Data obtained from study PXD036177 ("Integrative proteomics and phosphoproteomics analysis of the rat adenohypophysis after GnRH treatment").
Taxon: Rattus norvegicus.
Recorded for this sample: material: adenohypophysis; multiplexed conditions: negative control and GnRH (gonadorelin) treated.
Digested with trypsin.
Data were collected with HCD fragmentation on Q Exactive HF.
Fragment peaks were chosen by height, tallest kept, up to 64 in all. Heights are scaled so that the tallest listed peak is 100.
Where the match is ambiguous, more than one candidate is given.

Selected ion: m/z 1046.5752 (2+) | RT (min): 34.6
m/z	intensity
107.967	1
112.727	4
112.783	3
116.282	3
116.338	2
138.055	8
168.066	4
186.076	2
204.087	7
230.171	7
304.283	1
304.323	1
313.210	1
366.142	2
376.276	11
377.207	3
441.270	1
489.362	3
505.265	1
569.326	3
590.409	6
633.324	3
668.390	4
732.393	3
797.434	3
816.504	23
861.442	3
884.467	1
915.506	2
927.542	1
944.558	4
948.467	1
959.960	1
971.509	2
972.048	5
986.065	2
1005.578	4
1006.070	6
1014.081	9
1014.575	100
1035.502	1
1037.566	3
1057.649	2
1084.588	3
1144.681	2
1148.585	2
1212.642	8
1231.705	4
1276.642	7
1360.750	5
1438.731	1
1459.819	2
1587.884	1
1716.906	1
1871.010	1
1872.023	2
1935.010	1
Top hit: [+229.1629]-M[+15.9949]QQVESSLQPETLK[+229.1629] - 99%
Molecular formula: C84[13C]8H156N20[15N]2O30S
Precursor error: +3.4 ppm
Explained intensity: 75%
Bond coverage: 12 of 13
Measured neutral mass: 2091.136 Da
Order not fixed by the main ion series: P10-E11
Ion assignments:
107.967	1	none
112.727	4	none
112.783	3	none
116.282	3	none
116.338	2	none
138.055	8	none
168.066	4	none
186.076	2	none
204.087	7	none
230.171	7	whole tag
304.283	1	none
304.323	1	none
313.210	1	none
366.142	2	none
376.276	11	y1
377.207	3	b1
441.270	1	b2-64
489.362	3	y2
505.265	1	b2
569.326	3	b3-64
590.409	6	y3
633.324	3	b3
668.390	4	b4-64
732.393	3	b4
797.434	3	b5-64
816.504	23	y5
861.442	3	b5
884.467	1	b6-64
915.506	2	none
927.542	1	y6-17
944.558	4	y6
948.467	1	b6
959.960	1	none
971.509	2	none
972.048	5	none
986.065	2	none
1005.578	4	none
1006.070	6	none
1014.081	9	none
1014.575	100	parent-64^2+
1035.502	1	b7
1037.566	3	parent-18^2+
1057.649	2	y7
1084.588	3	b8-64
1144.681	2	y8
1148.585	2	b8
1212.642	8	b9-64
1231.705	4	y9
1276.642	7	b9
1360.750	5	y10
1438.731	1	b11-64
1459.819	2	y11
1587.884	1	y12
1716.906	1	none
1871.010	1	none
1872.023	2	none
1935.010	1	none